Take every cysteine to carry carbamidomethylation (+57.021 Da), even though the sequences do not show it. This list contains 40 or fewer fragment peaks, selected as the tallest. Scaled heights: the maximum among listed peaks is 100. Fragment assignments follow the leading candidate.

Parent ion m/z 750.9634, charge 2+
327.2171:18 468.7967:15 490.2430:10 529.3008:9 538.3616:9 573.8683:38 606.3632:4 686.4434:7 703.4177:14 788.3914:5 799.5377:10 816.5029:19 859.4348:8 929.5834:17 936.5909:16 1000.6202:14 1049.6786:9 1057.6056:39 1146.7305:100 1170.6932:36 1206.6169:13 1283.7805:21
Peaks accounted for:
686.44,y6
799.54,y7 +L
936.59,y8 +H
468.80,y8(2+)
1049.68,y9 +L
1146.73,y10 +P
573.87,y10(2+)
1057.61,b10
529.30,b10(2+)
1170.69,b11 +I
1283.78,b12 +L
703.42,internal PLHLLE
Best hit: SGPLPLHLLEILAK
Confidence in the match: 99%
PTMs: none | Precursor error: +3.1 ppm | Backbone bonds with an ion: 8 of 13 | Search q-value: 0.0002 | Precursor neutral mass: 1499.912 Da

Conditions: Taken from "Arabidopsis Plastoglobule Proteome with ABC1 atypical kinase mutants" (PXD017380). Origin (species): Arabidopsis thaliana. Sample details: strain: Col-0; time: 2.5 weeks growth; medium: soil, 16 hour photoperiod. Peptides were generated by digestion with trypsin. What were the spectra measured on? Q Exactive.